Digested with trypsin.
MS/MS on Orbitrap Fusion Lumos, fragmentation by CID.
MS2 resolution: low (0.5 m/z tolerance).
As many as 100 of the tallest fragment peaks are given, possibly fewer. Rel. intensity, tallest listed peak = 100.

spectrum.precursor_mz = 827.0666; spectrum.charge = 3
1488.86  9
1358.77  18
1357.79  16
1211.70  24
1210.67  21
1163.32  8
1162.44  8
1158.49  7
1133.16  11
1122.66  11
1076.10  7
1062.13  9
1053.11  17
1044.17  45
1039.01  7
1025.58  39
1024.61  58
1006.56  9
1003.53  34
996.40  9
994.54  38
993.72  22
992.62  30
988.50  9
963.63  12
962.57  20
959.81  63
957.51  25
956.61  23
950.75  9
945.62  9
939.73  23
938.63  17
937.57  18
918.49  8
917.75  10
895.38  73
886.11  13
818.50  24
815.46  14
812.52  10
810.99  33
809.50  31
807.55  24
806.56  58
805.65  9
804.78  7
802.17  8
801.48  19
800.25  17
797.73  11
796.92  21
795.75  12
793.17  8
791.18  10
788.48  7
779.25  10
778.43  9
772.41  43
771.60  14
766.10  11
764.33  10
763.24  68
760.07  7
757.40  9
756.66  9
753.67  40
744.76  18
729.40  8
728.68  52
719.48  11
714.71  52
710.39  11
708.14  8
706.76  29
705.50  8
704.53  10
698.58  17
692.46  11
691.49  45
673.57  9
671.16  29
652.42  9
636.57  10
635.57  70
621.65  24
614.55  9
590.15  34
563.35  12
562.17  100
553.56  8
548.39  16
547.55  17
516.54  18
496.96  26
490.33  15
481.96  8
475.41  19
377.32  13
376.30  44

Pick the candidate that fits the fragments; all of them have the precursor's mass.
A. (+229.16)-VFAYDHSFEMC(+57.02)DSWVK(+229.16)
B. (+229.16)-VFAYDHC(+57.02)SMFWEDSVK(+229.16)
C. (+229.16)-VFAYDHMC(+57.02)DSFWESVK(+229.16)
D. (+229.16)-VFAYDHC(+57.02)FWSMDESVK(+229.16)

D, (+229.16)-VFAYDHC(+57.02)FWSMDESVK(+229.16).

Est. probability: 99%
Fragment annotation: 376.30 y1, 377.32 y1+i, 475.41 y2, 481.96 b6²⁺, 547.55 b3, 562.17 b7²⁺, 635.57 b8²⁺, 691.49 y4, 710.39 b4, 719.48 b9-H2O²⁺, 728.68 b9²⁺, 788.48 y5-H2O, 806.56 y5, 807.55 y5+i, 895.38 b12²⁺, 937.57 y6, 959.81 b13²⁺, 962.57 b6, 963.63 b6+i, 1006.56 y7-H2O, 1024.61 y7, 1025.58 y7+i, 1076.10 y15²⁺, 1122.66 b7, 1210.67 y8, 1357.79 y9